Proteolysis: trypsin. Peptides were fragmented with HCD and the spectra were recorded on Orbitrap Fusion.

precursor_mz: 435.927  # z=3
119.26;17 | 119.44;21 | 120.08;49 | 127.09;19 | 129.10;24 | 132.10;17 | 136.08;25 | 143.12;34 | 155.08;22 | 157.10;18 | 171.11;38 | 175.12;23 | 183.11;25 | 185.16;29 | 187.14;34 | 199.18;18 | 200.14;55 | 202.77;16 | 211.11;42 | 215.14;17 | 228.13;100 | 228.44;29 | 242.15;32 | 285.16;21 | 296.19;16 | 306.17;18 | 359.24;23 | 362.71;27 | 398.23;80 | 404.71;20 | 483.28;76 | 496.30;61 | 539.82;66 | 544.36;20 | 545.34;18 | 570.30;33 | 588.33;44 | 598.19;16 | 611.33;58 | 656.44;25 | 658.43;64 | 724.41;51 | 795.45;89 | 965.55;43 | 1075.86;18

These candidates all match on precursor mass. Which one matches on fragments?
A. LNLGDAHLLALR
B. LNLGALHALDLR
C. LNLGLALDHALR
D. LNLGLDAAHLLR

C fits best.

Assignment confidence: 99%
Assigned peaks: int LG-CO (143.12), int LG (171.11), y1 (175.12), a2 (200.14), b2-NH3 (211.11), b2 (228.13), int GLA (242.15), int NLG (285.16), y5++ (306.17), y3 (359.24), y6++ (362.71), y7++ (398.23), y9++ (483.28), y4 (496.30), y10++ (539.82), y11-NH3++ (588.33), y5 (611.33), y6 (724.41), y7 (795.45), y9 (965.55)